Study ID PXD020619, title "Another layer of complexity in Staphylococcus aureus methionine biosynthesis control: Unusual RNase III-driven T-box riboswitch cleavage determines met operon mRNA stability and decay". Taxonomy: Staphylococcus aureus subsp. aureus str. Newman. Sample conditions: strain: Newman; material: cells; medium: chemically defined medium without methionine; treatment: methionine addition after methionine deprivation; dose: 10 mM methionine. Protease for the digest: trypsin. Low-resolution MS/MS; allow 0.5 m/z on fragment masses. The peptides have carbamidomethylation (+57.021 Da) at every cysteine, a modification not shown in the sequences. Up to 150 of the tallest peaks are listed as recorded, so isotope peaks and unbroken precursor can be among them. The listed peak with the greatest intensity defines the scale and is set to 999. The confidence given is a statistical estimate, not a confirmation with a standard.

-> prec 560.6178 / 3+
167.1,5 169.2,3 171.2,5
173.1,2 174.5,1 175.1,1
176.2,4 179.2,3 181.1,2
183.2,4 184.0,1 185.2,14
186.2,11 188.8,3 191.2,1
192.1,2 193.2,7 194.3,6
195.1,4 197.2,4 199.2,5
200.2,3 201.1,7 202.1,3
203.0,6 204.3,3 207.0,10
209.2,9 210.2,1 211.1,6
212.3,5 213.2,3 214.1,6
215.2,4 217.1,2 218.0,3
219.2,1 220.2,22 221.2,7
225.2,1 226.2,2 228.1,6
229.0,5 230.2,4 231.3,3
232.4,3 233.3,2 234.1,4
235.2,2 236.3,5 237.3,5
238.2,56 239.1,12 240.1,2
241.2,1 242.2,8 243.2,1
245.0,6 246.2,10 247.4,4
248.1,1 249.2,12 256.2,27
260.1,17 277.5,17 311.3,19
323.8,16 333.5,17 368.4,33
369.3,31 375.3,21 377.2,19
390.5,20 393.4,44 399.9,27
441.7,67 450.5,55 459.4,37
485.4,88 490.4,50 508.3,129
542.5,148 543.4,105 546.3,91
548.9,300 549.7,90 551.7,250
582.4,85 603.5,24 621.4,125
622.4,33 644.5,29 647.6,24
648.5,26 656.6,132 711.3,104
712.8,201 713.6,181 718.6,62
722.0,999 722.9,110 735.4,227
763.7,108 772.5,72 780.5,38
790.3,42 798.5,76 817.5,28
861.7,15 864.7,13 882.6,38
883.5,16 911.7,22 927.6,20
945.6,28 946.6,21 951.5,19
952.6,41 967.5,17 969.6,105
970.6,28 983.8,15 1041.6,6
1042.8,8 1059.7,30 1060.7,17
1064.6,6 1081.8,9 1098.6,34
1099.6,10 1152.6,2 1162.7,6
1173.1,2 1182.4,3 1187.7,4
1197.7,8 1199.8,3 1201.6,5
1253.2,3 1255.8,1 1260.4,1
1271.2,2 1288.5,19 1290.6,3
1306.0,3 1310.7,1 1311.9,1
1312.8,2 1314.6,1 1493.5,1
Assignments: b2-18 (220.2); y2 (256.2); y6(2+) (368.4); y3-18 (375.3); y3 (393.4); y7(2+) (441.7); y8(2+) (485.4); y4-18 (490.4); y4 (508.3); b5 (582.4); y5-18 (603.5); y5 (621.4); y5 iso1 (622.4); b11(2+) (644.5); y11-18(2+) (647.6); y11(2+) (656.6); b6 (711.3); b12(2+) or y12-18(2+) (712.8); y12(2+) (722.0); y6 (735.4); b13(2+) (763.7); b7-18 (780.5); y13(2+) (790.3); b7 (798.5); y7 (882.6); y7 iso1 (883.5); b8 (945.6); b8 iso1 (946.6); y8-17 (952.6); y8 (969.6); y8 iso1 (970.6); b9 (1059.7); b9 iso1 (1060.7); y9 (1098.6); y9 iso1 (1099.6)
Candidate peptides:
#1 TK(+8.01)MNVESFNLDHTK(+8.01) [confident]
Mods: a heavy SILAC label on K2 and a heavy SILAC label on K14; Chemical formula: C59[13C]12H114N16[15N]4O24S; Monoisotopic mass: 1678.8320 Da; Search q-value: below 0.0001; From protein: S-ribosylhomocysteine lyase (luxS, A6QIX8); Position in protein: 2-15; Organism: Staphylococcus aureus; Order not shown by the fragments: N4-V5